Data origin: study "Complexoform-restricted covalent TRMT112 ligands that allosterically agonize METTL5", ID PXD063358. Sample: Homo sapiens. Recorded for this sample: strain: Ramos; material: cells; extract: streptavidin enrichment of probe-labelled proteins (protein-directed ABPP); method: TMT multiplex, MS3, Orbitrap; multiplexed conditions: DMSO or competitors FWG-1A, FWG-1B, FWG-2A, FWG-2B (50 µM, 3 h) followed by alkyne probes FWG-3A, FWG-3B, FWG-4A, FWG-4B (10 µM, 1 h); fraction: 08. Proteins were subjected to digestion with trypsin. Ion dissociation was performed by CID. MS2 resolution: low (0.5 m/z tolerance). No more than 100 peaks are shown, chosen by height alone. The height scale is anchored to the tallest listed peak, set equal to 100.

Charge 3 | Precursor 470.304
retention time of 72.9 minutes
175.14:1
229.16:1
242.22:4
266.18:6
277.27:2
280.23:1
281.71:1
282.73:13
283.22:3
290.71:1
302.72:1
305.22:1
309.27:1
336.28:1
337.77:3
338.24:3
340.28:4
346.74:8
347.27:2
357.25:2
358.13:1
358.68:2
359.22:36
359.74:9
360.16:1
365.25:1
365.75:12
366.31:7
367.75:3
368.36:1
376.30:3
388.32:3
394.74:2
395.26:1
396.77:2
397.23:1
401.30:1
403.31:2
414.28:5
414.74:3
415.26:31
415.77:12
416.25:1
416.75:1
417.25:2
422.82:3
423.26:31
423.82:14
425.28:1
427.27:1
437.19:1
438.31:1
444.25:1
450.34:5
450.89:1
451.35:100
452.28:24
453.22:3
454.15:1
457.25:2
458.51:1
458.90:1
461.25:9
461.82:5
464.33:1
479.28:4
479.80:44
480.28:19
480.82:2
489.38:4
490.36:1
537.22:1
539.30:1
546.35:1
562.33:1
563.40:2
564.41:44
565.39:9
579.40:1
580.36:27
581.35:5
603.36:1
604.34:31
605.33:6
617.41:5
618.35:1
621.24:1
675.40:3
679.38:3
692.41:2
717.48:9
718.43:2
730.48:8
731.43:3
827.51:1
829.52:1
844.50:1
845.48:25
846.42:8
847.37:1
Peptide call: (+304.21)-AIDLQIK(+304.21)
Reliability: very likely, 90%
Lower-ranked matches: (+304.21)-EQLLGIK(+304.21) (long shot, 5%)
Modified residues: a TMTpro tag on the N-terminus and a TMTpro tag on K7
Calculated mass: 1407.8946 Da
Neutral mass: 1407.890 Da
Annotated peaks, assuming the first: 451.35 y1, 564.41 y2, 282.73 y2^2+, 346.74 y3^2+, 403.31 y4^2+, 376.30 b1, 489.38 b2, 604.34 b3, 717.48 b4, 359.22 b4^2+, 845.48 b5, 423.26 b5^2+, 479.80 b6^2+, 675.40 y3-NH3, 414.28 b5-H2O^2+, 461.25 y5^2+ or a2, 452.28 y1 iso1, 490.36 b2 iso1, 565.39 y2 iso1, 605.33 b3 iso1, 718.43 b4 iso1, 846.42 b5 iso1